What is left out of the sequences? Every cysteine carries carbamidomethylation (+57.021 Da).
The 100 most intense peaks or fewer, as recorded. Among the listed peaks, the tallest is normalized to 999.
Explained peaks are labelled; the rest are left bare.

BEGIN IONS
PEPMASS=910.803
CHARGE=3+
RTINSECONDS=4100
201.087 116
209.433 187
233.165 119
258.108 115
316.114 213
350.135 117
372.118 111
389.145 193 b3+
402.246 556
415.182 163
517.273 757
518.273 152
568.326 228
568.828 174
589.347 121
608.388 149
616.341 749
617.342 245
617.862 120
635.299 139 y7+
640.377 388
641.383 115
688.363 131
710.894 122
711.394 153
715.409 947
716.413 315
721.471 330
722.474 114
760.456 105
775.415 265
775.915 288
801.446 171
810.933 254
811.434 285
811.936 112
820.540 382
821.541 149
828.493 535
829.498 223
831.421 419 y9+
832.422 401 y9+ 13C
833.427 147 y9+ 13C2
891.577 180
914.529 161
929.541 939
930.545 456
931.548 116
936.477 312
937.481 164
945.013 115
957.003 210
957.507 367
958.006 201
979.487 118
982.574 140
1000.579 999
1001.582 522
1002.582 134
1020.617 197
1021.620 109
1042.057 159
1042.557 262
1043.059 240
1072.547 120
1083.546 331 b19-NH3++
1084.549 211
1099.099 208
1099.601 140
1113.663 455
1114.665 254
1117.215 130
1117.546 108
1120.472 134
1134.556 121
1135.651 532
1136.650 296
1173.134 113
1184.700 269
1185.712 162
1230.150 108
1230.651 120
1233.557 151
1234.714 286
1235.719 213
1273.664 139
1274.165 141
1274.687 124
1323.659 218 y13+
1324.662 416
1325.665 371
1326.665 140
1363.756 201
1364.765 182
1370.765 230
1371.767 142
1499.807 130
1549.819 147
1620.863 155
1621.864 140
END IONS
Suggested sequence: WSDFLGLPLHLQPTFFPVSGDAASK (90%)
Molecular formula: C130H188N30O35
Explained intensity: 8%
Bonds covered: 4 of 24
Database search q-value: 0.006
Source protein: 2-hydroxychromene-2-carboxylate isomerase (H16_A3134, Q0K712)
Residues: 71-95
Residues the ladder does not order: W1-D3, F4-Q12, P13-F16, P17-V18, S19-K25

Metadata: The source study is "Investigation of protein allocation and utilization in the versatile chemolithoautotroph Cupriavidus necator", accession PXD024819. This sample is of Cupriavidus necator H16 origin. Experimental condition: strain: H16 (DSM 428); genome: GCA_000009285.2; material: whole cells; setting: chemostat steady state; medium: minimal medium, ammonium limitation (fructose carbon source); dilution rate: 0.20 per hour. Cleavage enzyme: trypsin. Fragmentation by HCD; spectra measured on Q Exactive HF.